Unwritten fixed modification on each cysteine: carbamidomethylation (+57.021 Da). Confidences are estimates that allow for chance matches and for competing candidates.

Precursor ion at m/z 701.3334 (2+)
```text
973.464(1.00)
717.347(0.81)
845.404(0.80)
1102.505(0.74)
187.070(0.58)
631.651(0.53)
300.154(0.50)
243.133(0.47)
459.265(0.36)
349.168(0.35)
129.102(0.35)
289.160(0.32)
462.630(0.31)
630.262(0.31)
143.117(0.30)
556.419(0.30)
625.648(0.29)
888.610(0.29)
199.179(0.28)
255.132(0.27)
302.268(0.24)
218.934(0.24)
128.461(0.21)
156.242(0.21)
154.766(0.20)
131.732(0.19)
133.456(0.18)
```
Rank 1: DALEQQEEGINR (prob. 99%)
Error: -0.7 ppm
Explained intensity: 53%
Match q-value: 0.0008
From protein: PRA1 family protein 3 (ARL6IP5, O75915)
Location: 167-178
Precursor neutral mass: 1400.652 Da
Peak labels:
b2 187.070
internal LE 243.133
y2 289.160
b3 300.154
y4 459.265
y6 717.347
y7 845.404
y8 973.464
y9 1102.505

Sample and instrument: Material from Homo sapiens was analysed. Exploratory study of the proteome of neuromelanin granules and the surrounding substantia nigra tissue, isolated by laser microdissection from post-mortem brains of dementia with Lewy bodies cases and healthy controls. Global label-free data-dependent proteomics was validated by targeted parallel reaction monitoring. Proteins were cut into peptides with trypsin. Instrument: Orbitrap Fusion Lumos, HCD.